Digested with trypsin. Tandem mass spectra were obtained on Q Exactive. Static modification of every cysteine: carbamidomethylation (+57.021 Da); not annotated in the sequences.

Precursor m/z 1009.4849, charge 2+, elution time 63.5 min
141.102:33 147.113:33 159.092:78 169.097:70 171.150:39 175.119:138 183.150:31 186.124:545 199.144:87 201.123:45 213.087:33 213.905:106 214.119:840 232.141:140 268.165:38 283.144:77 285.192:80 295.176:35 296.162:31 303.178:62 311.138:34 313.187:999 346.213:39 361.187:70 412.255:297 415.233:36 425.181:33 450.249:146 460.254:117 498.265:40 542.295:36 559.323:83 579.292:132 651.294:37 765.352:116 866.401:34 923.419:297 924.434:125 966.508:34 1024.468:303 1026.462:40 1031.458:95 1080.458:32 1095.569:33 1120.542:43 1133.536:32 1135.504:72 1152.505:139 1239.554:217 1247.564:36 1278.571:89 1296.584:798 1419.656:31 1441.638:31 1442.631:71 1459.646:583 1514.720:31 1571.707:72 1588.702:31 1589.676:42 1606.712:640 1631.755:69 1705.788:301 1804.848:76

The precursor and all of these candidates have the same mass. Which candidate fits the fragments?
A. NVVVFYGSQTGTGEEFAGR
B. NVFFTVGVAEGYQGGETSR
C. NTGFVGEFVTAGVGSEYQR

The answer is NVVVFYGSQTGTGEEFAGR, option A. Totals of matched b and y ions: 19 for A, 4 for B and 2 for C.

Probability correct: 0.99
Interpreted peaks:
175.119,y1+
232.141,y2+
303.178,y3+
450.249,y4+
579.292,y5+
765.352,y7+
866.401,y8+
923.419,y9+
1024.468,y10+
1239.554,y12+
1296.584,y13+
1459.646,y14+
1606.712,y15+
1705.788,y16+
1804.848,y17+
214.119,b2+
313.187,b3+
412.255,b4+
559.323,b5+
1135.504,y11-NH3+
1278.571,y13-H2O+
1441.638,y14-H2O+
1588.702,y15-H2O+
1589.676,y15-NH3+
295.176,b3-H2O+
296.162,b3-NH3+
542.295,b5-NH3+
186.124,a2+
285.192,a3+
171.150,internal-VV-CO
199.144,internal-VV
283.144,internal-FY-CO
311.138,internal-FY
346.213,internal-VVF